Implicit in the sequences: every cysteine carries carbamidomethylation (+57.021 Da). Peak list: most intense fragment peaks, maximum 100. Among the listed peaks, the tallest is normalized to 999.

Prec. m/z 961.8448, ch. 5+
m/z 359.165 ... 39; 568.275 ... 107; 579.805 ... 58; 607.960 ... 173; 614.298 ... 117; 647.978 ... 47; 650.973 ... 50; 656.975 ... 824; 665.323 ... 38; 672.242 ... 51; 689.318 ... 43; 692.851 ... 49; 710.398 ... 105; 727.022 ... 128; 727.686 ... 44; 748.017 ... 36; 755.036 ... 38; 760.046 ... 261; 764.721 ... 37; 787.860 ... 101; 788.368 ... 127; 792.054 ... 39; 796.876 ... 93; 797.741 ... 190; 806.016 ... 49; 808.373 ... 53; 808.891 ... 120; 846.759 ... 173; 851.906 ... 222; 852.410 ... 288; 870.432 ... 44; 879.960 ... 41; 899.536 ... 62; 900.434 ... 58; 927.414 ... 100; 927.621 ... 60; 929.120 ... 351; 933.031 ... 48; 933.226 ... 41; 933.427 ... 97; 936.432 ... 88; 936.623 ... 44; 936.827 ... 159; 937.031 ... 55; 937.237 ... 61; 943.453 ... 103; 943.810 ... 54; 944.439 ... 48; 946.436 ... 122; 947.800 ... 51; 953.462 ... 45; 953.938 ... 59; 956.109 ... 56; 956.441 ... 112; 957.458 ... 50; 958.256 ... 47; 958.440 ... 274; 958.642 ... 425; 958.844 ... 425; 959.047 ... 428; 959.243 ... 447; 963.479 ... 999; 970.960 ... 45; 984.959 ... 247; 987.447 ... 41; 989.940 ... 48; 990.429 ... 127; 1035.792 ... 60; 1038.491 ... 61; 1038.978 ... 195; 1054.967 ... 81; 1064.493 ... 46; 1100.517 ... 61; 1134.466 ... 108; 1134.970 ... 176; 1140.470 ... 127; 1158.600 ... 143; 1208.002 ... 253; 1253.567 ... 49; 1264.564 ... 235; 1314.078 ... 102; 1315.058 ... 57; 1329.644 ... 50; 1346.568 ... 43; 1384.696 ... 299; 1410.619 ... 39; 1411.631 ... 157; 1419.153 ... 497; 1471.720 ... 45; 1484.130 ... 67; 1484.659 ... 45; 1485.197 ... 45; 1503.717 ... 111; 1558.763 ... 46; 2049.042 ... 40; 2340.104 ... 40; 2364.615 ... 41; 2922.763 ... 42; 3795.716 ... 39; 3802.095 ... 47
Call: SRDGERTVYCNVHKHEPLVLFCESCDTLTCRDCQLNAHK (prob. 90%)
Mods: only the fixed ones
Formula: C198H314N64O66S5
Calculated monoisotopic mass: 4804.1785 Da
Precursor mass error: +1.9 ppm
Protein: Transcription intermediary factor 1-beta (TRIM28, Q13263)
Location: 200-238
Protein's organism: Homo sapiens
Neutral mass: 4804.188 Da
Order taken from the database: R2-D3, G4-H13, H15-E16, C22-E23, S24-D26, T27-D32, Q34-K39
Peaks accounted for: 656.975: b16+++; 1419.153: y23++; 959.047: parent-NH3^5 M+3; 958.844: parent-NH3^5 M+2; 958.642: parent-NH3^5 M+1; 852.410: b14++ M+1; 958.440: parent-NH3^5; 760.046: b19+++; 1208.002: y19++; 984.959: b16++; 1264.564: y20++; 851.906: b14++; 797.741: b20+++; 1134.970: y18++ M+1; 846.759: b21+++; 727.022: b18+++; 788.368: b13++ M+1; 946.436: y23+++; 808.891: y13++; 1134.466: y18++; 568.275: b14+++; 710.398: y6; 1314.078: y21++; 787.860: b13++; 944.439: y38^5; 989.940: y16++; 958.256: parent-H2O^5; 870.432: y7; 689.318: b17+++; 1410.619: y23-NH3++; 359.165: b3

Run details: The sample was sourced from Homo sapiens. Conditions of this sample: strain: U2OS; treatment: hydroxyurea; time: 2 h; extract: His10-SUMO-2 conjugate purification (denaturing). Protein digestion was performed with trypsin. Fragmentation used: HCD.